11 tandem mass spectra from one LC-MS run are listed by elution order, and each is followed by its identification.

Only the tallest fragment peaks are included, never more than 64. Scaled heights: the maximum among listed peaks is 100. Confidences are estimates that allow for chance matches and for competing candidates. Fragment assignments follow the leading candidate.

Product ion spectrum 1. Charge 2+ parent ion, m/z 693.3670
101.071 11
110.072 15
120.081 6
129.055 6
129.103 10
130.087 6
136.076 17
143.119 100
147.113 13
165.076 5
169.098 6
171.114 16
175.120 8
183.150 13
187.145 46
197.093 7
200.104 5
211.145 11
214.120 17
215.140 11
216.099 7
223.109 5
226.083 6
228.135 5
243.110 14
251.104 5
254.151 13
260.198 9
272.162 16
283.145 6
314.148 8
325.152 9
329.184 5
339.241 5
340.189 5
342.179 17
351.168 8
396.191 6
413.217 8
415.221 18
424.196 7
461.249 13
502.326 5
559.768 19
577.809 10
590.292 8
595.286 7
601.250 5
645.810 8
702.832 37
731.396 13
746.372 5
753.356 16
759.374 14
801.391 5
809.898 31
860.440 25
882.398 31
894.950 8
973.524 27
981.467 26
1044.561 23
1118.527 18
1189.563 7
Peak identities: 147.113 y1, 260.198 y2, 502.326 y4, 731.396 y6, 860.440 y7, 973.524 y8, 1044.561 y9, 214.120 b2, 342.179 b3, 413.217 b4, 129.103 y1-H2O, 130.087 y1-NH3, 577.809 y10-H2O++, 197.093 b2-NH3, 325.152 b3-NH3, 396.191 b4-NH3, 314.148 internal-NQA, 101.071 Imm-Q
Sequences that fit: {"VNQALENDEIIK": "near certain, 99%"}
Modified residues: none; Molecular formula: C59H100N16O22; Precursor error: -0.3 ppm

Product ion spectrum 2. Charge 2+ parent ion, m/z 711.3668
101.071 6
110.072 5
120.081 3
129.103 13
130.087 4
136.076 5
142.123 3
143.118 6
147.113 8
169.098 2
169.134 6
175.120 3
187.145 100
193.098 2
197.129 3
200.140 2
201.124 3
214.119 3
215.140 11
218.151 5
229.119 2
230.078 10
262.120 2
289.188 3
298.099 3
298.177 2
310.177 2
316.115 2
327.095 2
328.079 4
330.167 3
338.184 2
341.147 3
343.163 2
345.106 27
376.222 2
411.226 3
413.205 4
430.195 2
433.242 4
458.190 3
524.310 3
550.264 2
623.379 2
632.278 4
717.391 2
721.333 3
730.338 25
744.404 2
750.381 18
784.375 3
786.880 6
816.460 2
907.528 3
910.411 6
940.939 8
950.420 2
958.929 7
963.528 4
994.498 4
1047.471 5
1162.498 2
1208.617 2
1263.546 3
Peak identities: 147.113 y1, 310.177 y2, 411.226 y3, 524.310 y4, 1208.617 y11, 214.119 b2, 129.103 y1-H2O, 130.087 y1-NH3, 101.071 Imm-Q, 136.076 Imm-Y
Sequences that fit: {"VNDGDGQVLLTYK": "very likely, 90%"}
Modified residues: none; Molecular formula: C62H100N16O22; Precursor error: -0.5 ppm

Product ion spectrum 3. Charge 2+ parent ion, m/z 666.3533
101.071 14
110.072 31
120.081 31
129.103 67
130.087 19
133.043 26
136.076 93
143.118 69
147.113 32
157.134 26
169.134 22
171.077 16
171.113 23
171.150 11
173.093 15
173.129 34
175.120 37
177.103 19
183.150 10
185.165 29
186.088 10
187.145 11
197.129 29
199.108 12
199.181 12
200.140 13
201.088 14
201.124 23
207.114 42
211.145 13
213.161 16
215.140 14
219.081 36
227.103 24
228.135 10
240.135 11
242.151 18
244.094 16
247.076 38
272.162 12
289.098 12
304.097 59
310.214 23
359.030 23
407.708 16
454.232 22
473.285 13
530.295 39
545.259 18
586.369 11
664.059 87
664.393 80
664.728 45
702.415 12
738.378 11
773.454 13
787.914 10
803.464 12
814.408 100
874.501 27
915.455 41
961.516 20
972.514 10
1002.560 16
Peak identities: 147.113 y1, 961.516 y9, 171.113 b2, 242.151 b3, 129.103 y1-H2O, 130.087 y1-NH3, 143.118 a2, 133.043 Imm-C(cam)
Sequences that fit: {"GIAEGC[Carbamidomethyl]ANSILVK": "very likely, 90%"}
Modified residues: carbamidomethylation on C6; Molecular formula: C56H98N16O19S; Precursor error: +0.4 ppm

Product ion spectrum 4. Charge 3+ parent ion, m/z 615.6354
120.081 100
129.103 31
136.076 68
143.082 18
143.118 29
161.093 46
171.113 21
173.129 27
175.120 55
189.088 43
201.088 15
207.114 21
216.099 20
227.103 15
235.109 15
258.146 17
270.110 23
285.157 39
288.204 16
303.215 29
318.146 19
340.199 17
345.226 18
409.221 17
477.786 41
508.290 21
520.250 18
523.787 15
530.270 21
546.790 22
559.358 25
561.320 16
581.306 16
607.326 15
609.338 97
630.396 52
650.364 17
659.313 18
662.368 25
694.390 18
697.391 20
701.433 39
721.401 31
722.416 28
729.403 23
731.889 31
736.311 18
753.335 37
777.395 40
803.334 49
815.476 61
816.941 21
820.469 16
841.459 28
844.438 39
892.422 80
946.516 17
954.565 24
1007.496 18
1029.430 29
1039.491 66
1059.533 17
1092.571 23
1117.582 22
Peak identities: 175.120 y1, 409.221 y3, 508.290 y4, 609.338 y5, 722.416 y6, 1092.571 y10, 546.790 y10++, 753.335 b6, 736.311 b6-NH3, 270.110 internal-PGD, 120.081 Imm-F, 136.076 Imm-Y
Sequences that fit: {"QHPDFQPGDTITVAYR": "very likely, 90%"}
Modified residues: none; Molecular formula: C82H121N23O26; Precursor error: -0.5 ppm

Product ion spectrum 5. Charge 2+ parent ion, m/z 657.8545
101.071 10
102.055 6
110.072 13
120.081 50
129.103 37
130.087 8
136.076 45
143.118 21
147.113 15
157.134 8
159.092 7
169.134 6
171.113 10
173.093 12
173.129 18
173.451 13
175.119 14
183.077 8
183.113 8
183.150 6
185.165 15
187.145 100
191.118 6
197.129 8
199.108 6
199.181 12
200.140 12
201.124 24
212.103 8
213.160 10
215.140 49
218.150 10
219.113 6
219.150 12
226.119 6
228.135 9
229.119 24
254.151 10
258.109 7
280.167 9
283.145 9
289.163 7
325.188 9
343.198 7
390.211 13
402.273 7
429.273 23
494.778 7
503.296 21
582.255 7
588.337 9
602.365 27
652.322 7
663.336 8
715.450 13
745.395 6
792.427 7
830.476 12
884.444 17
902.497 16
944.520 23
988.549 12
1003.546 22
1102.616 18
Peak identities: 175.119 y1, 289.163 y3, 602.365 y6, 715.450 y7, 830.476 y8, 944.520 y9, 258.109 b3, 183.077 b2-H2O, 582.255 b6-H2O, 102.055 a1, 173.093 a2
Sequences that fit: {"EAGLNDITLVGGR": "very likely, 90%"}
Modified residues: none; Molecular formula: C55H95N17O20; Precursor error: +0.4 ppm

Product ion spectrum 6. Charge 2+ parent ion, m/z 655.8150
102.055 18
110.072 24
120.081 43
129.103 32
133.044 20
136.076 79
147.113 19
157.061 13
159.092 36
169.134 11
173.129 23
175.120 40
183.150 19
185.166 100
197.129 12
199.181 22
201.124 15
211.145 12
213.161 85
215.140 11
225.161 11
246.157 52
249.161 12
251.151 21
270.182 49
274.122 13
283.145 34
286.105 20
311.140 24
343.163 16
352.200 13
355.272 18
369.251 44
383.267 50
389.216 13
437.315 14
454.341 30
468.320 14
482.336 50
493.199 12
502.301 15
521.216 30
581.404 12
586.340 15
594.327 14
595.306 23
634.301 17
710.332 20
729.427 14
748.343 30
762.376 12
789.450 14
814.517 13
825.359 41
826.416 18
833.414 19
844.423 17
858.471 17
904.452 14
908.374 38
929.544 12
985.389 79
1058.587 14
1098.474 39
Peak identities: 175.120 y1, 595.306 y5, 710.332 y6, 825.359 y7, 985.389 y8, 493.199 y8++, 1098.474 y9, 213.161 b2, 185.166 a2, 120.081 Imm-F, 133.044 Imm-C(cam)
Sequences that fit: {"VLIC[Carbamidomethyl]DDAAFMR": "near certain, 99%"}
Modified residues: carbamidomethylation on C4; Molecular formula: C56H91N15O17S2; Precursor error: -0.3 ppm

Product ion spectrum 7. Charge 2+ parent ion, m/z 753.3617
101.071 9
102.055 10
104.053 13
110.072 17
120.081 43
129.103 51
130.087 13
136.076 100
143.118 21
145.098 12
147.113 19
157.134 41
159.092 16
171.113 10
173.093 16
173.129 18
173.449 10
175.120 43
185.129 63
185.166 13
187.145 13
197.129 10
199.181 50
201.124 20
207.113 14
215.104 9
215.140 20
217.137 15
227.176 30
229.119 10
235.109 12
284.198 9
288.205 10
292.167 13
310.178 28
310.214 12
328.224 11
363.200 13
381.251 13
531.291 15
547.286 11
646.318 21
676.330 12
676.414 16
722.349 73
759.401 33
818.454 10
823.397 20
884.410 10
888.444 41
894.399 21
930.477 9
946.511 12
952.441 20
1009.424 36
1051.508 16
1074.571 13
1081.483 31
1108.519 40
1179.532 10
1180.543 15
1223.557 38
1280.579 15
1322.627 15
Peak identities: 175.120 y1, 818.454 y7, 946.511 y8, 1074.571 y10, 101.071 Imm-Q, 104.053 Imm-M, 159.092 Imm-W
Sequences that fit: {"MNDAGAQAWATLTR": "very likely, 90%"}
Modified residues: none; Molecular formula: C63H100N20O21S; Precursor error: -0.3 ppm
Another precursor seems to contribute: IAVDGYELDEVQR (2+), giving 185.129 b2, 284.198 b3, 531.291 y4, 646.318 y5, 759.401 y6, 888.444 y7, 1051.508 y8, 1108.519 y9, 1223.557 y10, 1322.627 y11

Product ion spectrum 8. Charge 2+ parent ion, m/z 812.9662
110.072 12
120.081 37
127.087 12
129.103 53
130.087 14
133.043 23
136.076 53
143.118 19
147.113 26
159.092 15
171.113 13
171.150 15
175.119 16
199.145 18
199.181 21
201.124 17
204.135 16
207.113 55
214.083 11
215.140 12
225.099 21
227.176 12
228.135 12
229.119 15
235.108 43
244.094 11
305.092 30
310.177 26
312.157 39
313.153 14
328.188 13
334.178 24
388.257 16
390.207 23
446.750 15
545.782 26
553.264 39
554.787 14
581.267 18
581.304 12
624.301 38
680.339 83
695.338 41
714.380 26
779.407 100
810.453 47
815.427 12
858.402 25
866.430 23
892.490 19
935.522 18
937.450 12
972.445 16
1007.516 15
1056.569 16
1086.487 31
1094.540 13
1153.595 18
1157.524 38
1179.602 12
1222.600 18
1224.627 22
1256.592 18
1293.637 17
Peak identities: 147.113 y1, 714.380 y7, 815.427 y8, 1056.569 y11, 199.145 b2, 129.103 y1-H2O, 130.087 y1-NH3, 201.124 y2-NH3, 171.150 a2
Sequences that fit: {"VVVTGLGALTPIGNDAK": "very likely, 90%"}
Modified residues: none; Molecular formula: C72H125N19O23; Precursor error: -1.1 ppm
Another precursor seems to contribute: SHGLDAVVLDTAVANNYAAGGEYK (3+), giving 225.099 b2, 310.177 y2, 553.264 y5, 581.267 b6, 624.301 y6, 680.339 b7, 695.338 y7, 779.407 b8, 858.402 y8, 892.490 b9, 972.445 y9, 1007.516 b10, 1086.487 y10, 1157.524 y11, 1179.602 b12, 1256.592 y12

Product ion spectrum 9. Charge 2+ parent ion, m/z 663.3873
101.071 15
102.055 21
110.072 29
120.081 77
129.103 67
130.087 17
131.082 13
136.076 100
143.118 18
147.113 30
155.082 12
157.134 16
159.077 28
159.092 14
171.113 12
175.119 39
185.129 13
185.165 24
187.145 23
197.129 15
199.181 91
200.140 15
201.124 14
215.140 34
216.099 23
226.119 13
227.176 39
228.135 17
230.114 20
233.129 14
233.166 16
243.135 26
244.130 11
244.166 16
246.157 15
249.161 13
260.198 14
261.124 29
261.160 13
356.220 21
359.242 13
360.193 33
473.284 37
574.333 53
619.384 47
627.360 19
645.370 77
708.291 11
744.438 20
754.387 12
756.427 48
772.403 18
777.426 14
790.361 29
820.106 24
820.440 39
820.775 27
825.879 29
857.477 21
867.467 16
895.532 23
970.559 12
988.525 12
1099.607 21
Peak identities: 147.113 y1, 756.427 y7, 857.477 y8, 970.559 y9, 1099.607 y10, 227.176 b2, 356.220 b3, 129.103 y1-H2O, 130.087 y1-NH3, 244.130 y2-H2O, 199.181 a2, 102.055 Imm-E
Sequences that fit: {"IIELTPNGIIDK": "very likely, 90%"}
Modified residues: none; Molecular formula: C60H104N14O19; Precursor error: -0.1 ppm

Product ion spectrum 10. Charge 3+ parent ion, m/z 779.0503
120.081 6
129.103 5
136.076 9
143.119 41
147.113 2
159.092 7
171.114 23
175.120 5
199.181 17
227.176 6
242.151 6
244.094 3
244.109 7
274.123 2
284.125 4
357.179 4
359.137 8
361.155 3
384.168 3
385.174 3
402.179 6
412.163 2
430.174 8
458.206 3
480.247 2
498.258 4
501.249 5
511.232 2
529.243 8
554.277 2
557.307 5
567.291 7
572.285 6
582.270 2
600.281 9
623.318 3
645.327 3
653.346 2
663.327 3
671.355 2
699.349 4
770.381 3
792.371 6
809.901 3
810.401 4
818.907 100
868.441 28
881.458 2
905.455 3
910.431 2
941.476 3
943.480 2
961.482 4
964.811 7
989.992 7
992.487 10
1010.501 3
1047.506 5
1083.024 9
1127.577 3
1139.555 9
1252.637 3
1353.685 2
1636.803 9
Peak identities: 175.120 y1, 663.327 y5, 792.371 y6, 905.455 y7, 992.487 y8, 1139.555 y9, 1252.637 y10, 1353.685 y11, 770.381 y13++, 1636.803 y14, 818.907 y14++, 868.441 y15++, 961.482 y16++, 989.992 y17++, 1047.506 y18++, 1083.024 y19++, 171.114 b2, 242.151 b3, 357.179 b4, 600.281 b6, 699.349 b7, 809.901 y14-H2O++, 810.401 y14-NH3++, 582.270 b6-H2O, 143.119 a2, 572.285 a6, 671.355 a7, 244.094 internal-ADG, 244.109 internal-GW, 284.125 internal-PGE, 359.137 internal-DGW, 385.174 internal-PGET, 430.174 internal-ADGW, 458.206 internal-DGWV, 498.258 internal-PGETL, 645.327 internal-PGETLF, 120.081 Imm-F, 159.092 Imm-W
Sequences that fit: {"AVADGWVPGETLFSIEEAC[Carbamidomethyl]KR": "near certain, 99%"}
Modified residues: carbamidomethylation on C19; Molecular formula: C103H159N27O33S; Precursor error: -1.0 ppm

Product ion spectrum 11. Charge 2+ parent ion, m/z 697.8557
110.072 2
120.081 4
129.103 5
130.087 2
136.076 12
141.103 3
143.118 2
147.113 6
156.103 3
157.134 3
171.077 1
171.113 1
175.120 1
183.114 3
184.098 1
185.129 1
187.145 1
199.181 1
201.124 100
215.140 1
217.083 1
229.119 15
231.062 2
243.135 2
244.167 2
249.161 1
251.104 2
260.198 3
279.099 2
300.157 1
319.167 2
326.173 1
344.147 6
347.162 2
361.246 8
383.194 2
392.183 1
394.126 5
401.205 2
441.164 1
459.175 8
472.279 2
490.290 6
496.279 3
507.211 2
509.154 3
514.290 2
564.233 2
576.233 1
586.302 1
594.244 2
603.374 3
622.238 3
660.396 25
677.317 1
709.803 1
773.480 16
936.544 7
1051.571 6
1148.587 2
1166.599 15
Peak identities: 147.113 y1, 260.198 y2, 361.246 y3, 490.290 y4, 603.374 y5, 660.396 y6, 773.480 y7, 936.544 y8, 1051.571 y9, 1166.599 y10, 229.119 b2, 344.147 b3, 459.175 b4, 622.238 b5, 129.103 y1-H2O, 130.087 y1-NH3, 472.279 y4-H2O, 1148.587 y10-H2O, 441.164 b4-H2O, 201.124 a2, 594.244 a5, 143.118 internal-LG-CO, 171.113 internal-LG, 187.145 internal-TL-CO, 215.140 internal-TL, 231.062 internal-DD, 243.135 internal-LE, 251.104 internal-DY-CO, 279.099 internal-DY, 300.157 internal-GLE, 392.183 internal-DYL, 394.126 internal-DDY, 401.205 internal-GLET, 507.211 internal-IDDY, 136.076 Imm-Y
Sequences that fit: {"DIDDYLGLETLK": "near certain, 99%"}
Modified residues: none; Molecular formula: C62H99N13O23; Precursor error: -0.6 ppm

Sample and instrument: Proteomic stable isotope probing was used to identify active members of mouse cecal microbiota that assimilate carbon from glucose. Cecal microbiota were incubated anaerobically in deoxygenated M9 medium with 100% U-13C glucose, and proteins were analysed by metaproteomics to measure 13C incorporation. Digestion: trypsin. Instrument = Orbitrap Fusion Lumos; fragmentation = HCD.